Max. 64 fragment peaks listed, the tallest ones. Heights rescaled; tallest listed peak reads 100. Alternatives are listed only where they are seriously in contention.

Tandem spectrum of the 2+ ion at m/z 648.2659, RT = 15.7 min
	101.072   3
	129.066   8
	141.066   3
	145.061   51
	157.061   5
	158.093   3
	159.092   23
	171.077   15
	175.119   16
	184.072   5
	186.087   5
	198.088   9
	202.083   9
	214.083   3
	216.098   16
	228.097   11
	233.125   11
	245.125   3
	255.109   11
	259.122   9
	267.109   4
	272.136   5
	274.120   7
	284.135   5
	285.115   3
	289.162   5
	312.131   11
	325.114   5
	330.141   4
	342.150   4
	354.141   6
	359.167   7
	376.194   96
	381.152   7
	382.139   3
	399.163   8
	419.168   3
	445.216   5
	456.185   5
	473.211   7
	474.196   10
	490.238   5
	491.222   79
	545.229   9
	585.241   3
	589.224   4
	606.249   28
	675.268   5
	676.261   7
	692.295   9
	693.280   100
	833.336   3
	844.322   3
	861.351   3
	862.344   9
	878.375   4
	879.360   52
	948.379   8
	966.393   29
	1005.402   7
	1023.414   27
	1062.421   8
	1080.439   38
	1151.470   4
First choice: SGAGGSWSDN(deam)SNR (0.99)
Mods: deamidation on N10
Molecular formula: C50H74N18O23
Theoretical neutral mass: 1294.5174 Da
Error: -0.1 ppm
Explained intensity: 83%
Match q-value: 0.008
Protein's organism: Acanthamoeba castellanii
Neutral mass: 1294.517 Da
Residues the ladder does not order: S1-G2
Fragment assignments:
	101.072   3 [int. GA-CO]
	129.066   8 [int. GA]
	141.066   3 [none]
	145.061   51 [b2+]
	157.061   5 [none]
	158.093   3 [y1-NH3+]
	159.092   23 [W immonium]
	171.077   15 [none]
	175.119   16 [y1+]
	184.072   5 [int. SN-H2O]
	186.087   5 [int. GAG]
	198.088   9 [b3-H2O+]
	202.083   9 [int. SN]
	214.083   3 [none]
	216.098   16 [b3+]
	228.097   11 [none]
	233.125   11 [none]
	245.125   3 [none]
	255.109   11 [b4-H2O+]
	259.122   9 [none]
	267.109   4 [none]
	272.136   5 [y2-NH3+]
	274.120   7 [int. SW]
	284.135   5 [none]
	285.115   3 [none]
	289.162   5 [y2+]
	312.131   11 [b5-H2O+]
	325.114   5 [none]
	330.141   4 [b5+]
	342.150   4 [none]
	354.141   6 [none]
	359.167   7 [y3-NH3+]
	376.194   96 [y3+]
	381.152   7 [none]
	382.139   3 [none]
	399.163   8 [b6-H2O+]
	419.168   3 [none]
	445.216   5 [none]
	456.185   5 [none]
	473.211   7 [y4-H2O+]
	474.196   10 [y4-NH3+]
	490.238   5 [none]
	491.222   79 [y4+]
	545.229   9 [none]
	585.241   3 [b7-H2O+]
	589.224   4 [y5-NH3+]
	606.249   28 [y5+]
	675.268   5 [y6-H2O+]
	676.261   7 [y6-NH3+]
	692.295   9 [none]
	693.280   100 [y6+]
	833.336   3 [none]
	844.322   3 [none]
	861.351   3 [y7-H2O+]
	862.344   9 [none]
	878.375   4 [none]
	879.360   52 [y7+]
	948.379   8 [y8-H2O+]
	966.393   29 [y8+]
	1005.402   7 [y9-H2O+]
	1023.414   27 [y9+]
	1062.421   8 [y10-H2O+]
	1080.439   38 [y10+]
	1151.470   4 [y11+]

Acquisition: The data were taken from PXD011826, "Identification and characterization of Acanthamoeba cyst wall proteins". The sample was obtained from Acanthamoeba castellanii str. Neff. Sample details: strain: Neff; material: purified mature cyst walls. Proteolysis: trypsin.